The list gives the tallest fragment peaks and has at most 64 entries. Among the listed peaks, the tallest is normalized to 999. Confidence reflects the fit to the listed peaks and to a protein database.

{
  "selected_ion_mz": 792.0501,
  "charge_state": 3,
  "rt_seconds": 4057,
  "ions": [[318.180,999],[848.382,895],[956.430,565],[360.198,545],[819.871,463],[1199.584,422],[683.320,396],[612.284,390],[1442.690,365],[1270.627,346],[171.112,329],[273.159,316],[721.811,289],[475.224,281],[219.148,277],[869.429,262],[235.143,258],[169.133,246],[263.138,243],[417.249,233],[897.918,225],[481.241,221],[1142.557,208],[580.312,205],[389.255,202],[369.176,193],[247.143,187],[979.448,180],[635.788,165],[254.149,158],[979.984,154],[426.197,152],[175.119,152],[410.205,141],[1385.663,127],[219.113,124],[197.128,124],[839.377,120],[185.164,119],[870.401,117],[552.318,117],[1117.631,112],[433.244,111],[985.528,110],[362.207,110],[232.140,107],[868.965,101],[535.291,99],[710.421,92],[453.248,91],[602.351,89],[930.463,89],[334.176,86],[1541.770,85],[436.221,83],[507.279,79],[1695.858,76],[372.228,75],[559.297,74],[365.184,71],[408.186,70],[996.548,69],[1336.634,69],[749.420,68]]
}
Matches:
1) VAFVYVGPVGDAGWSWAHDQGR (firm, 99%)
Calculated mass: 2373.1291 Da | Share of listed intensity explained: 69% | Bonds covered: 15 of 21
Peak identities: internal PV-CO = 169.133 | b2 = 171.112 | y1 = 175.119 | internal PV = 197.128 | internal AF = 219.113 | internal FV-CO = 219.148 | y2 = 232.140 | internal VY-CO = 235.143 | internal FV = 247.143 | internal VGP = 254.149 | internal VY = 263.138 | b3 = 318.180 | y3 = 360.198 | internal VYV = 362.207 | internal PVGD = 369.176 | a4 = 389.255 | internal FVY = 410.205 | b4 = 417.249 | y7-H2O++ = 426.197 | y4 = 475.224 | internal AFVY = 481.241 | a5 = 552.318 | b5 = 580.312 | y5 = 612.284 | y11++ = 635.788 | y6 = 683.320 | y13++ = 721.811 | y15++ = 819.871 | y16-H2O++ = 839.377 | y16++ = 848.382 | y17++ = 897.918 | y8 = 956.430 | y18++ = 979.448

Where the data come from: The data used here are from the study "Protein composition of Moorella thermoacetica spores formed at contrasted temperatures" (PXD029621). In terms of species, the sample is from Moorella thermoacetica ATCC 39073. The study asks how sporulation temperature affects the structure and protein composition of Moorella thermoacetica spores. Spores were produced at the optimal (55 °C) or low-limit (45 °C) temperature, and total spore protein extracts were compared by label-free shotgun proteomics on three biological replicates per temperature. Spores lysed by bead beating, proteins given a short SDS-PAGE migration and in-gel trypsin digestion; nanoLC C18 75-min gradient on a Q Exactive Plus, data-dependent HCD, label-free spectral counting. Experimental condition: strain: ATCC 39073; material: spores; treatment: sporulation at 55 °C; medium: meat liver agar; extract: total spore protein extract. Enzymatic digestion was performed using trypsin. MS2 spectra: HCD, acquired on Exactive Plus.